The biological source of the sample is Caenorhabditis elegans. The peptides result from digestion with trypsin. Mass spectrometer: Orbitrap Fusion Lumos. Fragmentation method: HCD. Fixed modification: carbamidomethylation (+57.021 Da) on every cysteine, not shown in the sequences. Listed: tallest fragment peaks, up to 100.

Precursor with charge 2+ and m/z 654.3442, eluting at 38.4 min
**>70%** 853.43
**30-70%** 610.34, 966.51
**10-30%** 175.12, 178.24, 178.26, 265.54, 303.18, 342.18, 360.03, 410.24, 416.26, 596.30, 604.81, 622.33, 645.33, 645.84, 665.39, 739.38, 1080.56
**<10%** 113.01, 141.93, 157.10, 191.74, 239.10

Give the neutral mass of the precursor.
Computed: 1306.674 Da. Method: (m/z − 1.00728) × 2.

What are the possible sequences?
VGANINEGHLQR - 0.99

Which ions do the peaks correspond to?
b2 = 157.10; y1 = 175.12; y2 = 303.18; b4 = 342.18; y3 = 416.26; y11-NH3^2+ = 596.30; y11^2+ = 604.81; y5 = 610.34; precursor-NH3^2+ = 645.84; y6 = 739.38; y7 = 853.43; y8 = 966.51; y9 = 1080.56

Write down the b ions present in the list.
b2 and b4.